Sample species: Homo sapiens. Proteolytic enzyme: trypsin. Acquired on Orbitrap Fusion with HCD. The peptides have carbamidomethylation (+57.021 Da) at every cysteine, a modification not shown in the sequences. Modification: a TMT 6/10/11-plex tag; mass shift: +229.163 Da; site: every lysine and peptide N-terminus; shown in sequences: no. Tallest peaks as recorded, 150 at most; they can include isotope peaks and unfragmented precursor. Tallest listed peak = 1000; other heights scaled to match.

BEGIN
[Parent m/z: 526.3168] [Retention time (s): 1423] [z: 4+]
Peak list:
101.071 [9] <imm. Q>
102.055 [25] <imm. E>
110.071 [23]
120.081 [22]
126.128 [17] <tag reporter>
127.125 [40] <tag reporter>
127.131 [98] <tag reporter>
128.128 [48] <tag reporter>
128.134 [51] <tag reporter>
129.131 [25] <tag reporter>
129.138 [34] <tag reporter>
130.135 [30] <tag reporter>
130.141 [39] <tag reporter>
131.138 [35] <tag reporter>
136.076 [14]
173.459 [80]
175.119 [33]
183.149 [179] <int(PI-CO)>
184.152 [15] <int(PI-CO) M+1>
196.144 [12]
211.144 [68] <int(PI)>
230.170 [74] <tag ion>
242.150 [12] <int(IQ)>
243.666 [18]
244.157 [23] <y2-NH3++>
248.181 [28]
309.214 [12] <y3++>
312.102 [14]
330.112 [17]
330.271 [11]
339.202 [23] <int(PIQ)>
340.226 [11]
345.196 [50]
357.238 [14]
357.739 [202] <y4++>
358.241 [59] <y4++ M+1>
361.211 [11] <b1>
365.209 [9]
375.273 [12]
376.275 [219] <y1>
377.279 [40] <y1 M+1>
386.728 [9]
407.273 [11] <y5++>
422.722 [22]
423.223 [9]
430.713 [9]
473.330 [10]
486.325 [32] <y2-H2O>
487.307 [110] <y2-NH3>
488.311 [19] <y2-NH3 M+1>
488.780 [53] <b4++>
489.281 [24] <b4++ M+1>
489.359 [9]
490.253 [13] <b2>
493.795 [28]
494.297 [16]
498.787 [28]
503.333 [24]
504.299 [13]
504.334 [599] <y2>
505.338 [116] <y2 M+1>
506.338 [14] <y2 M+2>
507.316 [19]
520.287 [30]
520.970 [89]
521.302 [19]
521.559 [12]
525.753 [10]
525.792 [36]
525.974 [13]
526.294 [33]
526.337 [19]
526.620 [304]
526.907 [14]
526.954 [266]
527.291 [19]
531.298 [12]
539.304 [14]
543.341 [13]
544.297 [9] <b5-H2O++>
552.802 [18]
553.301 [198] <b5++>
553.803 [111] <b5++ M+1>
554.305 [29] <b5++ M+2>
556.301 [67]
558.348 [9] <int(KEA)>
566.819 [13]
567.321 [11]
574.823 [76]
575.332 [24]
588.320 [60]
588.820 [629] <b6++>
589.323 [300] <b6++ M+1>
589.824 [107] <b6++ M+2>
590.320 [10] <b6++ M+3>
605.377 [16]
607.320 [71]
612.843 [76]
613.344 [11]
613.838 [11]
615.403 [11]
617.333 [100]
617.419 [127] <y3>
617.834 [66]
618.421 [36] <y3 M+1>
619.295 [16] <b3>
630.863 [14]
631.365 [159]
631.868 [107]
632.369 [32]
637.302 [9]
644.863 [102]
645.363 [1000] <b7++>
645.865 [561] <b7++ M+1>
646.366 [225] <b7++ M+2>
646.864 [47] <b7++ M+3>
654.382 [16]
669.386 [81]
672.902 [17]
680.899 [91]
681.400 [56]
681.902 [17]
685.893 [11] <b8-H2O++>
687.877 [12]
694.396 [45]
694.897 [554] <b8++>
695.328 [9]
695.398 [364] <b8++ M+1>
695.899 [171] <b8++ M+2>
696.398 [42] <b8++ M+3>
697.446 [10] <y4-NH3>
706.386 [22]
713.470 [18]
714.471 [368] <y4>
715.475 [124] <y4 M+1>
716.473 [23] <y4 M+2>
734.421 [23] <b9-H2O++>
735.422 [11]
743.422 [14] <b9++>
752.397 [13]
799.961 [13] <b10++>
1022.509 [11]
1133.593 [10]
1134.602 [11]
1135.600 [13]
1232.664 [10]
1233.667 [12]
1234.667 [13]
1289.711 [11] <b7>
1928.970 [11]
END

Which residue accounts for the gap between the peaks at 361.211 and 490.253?
The gap comes to 129.042. The residue that fits is glutamate (E), residue mass 129.043.

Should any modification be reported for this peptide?
The answer is no.

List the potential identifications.
MEEKEALVPIQK, 0.99